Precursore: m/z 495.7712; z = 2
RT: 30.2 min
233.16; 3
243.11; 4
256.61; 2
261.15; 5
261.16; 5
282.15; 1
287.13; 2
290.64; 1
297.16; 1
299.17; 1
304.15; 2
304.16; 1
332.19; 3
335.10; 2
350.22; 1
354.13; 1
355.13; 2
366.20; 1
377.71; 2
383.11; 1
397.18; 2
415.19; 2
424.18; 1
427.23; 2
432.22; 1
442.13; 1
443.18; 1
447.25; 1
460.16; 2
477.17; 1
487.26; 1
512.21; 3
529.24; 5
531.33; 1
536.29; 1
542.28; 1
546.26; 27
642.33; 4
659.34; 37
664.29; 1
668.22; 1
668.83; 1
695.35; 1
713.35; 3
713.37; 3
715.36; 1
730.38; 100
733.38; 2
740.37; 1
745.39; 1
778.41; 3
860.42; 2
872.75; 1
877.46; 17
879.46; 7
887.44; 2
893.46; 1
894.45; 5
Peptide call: LFALNQER (high, 99%)
Modified residues: none | Molecular formula: C44H71N13O13 | Calculated monoisotopic mass: 989.5294 Da | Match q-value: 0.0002 | Protein: site-specific DNA-methyltransferase (adenine-specific) (CCNA_00869, A0A0H3C6H9) | Order not fixed by the main ion series: E7-R8
Peak labels: {"730.38": "y6", "659.34": "y5", "546.26": "y4", "877.46": "y7", "529.24": "y4-NH3", "261.16": "b2", "243.11": "internal NQ", "642.33": "y5-NH3", "233.16": "a2", "332.19": "b3", "713.35": "y6-NH3", "415.19": "y3-NH3", "427.23": "internal ALNQ", "287.13": "y2-NH3", "860.42": "y7-NH3", "432.22": "y3", "304.16": "y2", "487.26": "precursor-NH3(2+)"}

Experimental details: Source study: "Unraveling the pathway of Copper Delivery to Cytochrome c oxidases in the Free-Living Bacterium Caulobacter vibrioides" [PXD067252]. Species sampled: Caulobacter vibrioides NA1000. Sample details: strain: NA1000; material: whole cells. Proteolysis was carried out with trypsin. Measured on timsTOF Pro.